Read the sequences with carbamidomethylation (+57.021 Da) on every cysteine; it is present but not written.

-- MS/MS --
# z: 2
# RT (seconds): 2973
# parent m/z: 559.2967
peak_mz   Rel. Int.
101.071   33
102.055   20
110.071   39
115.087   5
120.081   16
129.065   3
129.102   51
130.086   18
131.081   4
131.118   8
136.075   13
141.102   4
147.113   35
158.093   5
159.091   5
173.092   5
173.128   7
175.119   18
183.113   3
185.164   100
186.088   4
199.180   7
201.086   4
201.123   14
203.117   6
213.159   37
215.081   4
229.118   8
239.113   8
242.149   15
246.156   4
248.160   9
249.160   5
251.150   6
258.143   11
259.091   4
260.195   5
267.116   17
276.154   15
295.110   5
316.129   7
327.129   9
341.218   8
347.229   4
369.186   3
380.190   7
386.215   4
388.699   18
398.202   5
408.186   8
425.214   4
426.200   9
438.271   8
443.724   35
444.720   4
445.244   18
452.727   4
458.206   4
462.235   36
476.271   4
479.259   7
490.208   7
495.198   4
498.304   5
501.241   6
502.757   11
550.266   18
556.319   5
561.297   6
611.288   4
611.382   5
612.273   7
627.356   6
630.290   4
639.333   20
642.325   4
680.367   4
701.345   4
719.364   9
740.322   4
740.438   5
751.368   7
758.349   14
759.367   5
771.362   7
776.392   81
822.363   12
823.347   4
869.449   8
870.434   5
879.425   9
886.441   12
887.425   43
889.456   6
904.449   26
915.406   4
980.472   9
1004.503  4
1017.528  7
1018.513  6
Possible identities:
1. LDIHYEVTK - confident
Molecular formula: C51H80N12O16 | Bond coverage: 8 of 8 | From protein: LysM domain-containing protein (AXG93_3265s1020, A0A176VM98) | Location: 74-82 | Residues whose order the peaks leave open: none
Peak annotations:
y1+ 147.113
y2+ 248.160
y3+ 347.229
y4+ 476.271
y5+ 639.333
y6+ 776.392
y6++ 388.699
y7++ 445.244
y8+ 1004.503
y8++ 502.757
b2+ 229.118
b4+ 479.259
b5+ 642.325
b6+ 771.362
b7+ 870.434
y1-H2O+ 129.102
y1-NH3+ 130.086
y6-NH3+ 759.367
y6-NH3++ 380.190
a2+ 201.123
imm(E) 102.055
imm(H) 110.071
imm(Y) 136.075
Another precursor seems to contribute: VLQGGTVWEK, charge 2, m/z 558.81; its peaks: b2+ 213.159, y2+ 276.154, b3+ 341.218, y3+ 462.235, y8+ 904.449, y9+ 1017.528

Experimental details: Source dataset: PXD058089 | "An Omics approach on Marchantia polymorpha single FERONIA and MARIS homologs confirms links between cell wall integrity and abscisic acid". Biological source: Marchantia polymorpha. The sample: run type: fraction series; material: thallus with rhizoids; pooled conditions: Tak-1, Tak-2, Mpfer-1, Mpmri-1; extract: strong cation exchange fractionation; fraction: SCX fraction 8. Cleaved with trypsin. Instrument: Q Exactive Plus; fragmentation: HCD.